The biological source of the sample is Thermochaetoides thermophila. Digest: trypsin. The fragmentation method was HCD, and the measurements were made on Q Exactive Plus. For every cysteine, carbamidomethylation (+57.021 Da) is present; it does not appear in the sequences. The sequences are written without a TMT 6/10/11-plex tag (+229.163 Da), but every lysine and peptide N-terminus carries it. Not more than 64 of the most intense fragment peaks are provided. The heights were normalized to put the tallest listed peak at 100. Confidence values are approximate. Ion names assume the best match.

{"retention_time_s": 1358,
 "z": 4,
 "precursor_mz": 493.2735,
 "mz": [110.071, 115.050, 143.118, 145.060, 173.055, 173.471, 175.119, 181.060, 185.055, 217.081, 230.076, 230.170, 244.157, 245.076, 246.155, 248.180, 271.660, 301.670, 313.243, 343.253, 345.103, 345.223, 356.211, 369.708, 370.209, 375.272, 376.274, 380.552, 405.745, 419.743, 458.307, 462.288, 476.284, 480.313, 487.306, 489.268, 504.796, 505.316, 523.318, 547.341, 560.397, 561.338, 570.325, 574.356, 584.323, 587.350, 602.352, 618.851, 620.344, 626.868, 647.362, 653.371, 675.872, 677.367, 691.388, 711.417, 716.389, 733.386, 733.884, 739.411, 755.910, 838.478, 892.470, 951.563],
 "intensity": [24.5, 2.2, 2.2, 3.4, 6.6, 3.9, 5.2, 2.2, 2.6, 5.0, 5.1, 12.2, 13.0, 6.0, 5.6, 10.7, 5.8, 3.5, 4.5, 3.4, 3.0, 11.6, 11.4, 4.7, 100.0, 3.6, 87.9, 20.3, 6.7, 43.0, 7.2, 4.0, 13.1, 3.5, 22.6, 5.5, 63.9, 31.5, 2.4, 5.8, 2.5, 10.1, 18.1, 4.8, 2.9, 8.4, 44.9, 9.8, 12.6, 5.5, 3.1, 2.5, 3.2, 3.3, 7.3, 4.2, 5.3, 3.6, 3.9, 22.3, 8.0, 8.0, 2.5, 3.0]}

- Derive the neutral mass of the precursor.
  Computed: 1969.065 Da. Method: (m/z − 1.00728) × 4.

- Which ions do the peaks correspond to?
  376.27 y1
505.32 y2
620.34 y3
677.37 y4
489.27 b3
602.35 b4
739.41 b5
370.21 b5++
838.48 b6
419.74 b6++
951.56 b7
476.28 b7++
504.80 b8++
561.34 b9++
618.85 b10++
647.36 b11++
675.87 b12++
733.39 b13++
487.31 y2-H2O
244.16 y2-H2O++
301.67 y3-H2O++
574.36 a4
711.42 a5
115.05 internal GG
145.06 internal DG-CO
173.06 internal DG
217.08 internal DE-CO
230.08 internal DGG
245.08 internal DE
345.10 internal DGGD
110.07 immonium H
230.17 cleaved tag
733.88 b13++ 13C

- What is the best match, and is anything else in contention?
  {"AMGLHVIGIDGGDEK": "99%"}

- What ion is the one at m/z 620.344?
  That peak, m/z 620.344, is y3: the last 3 residues (DEK), charge 1+.

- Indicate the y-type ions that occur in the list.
  y1, y2, y3 and y4.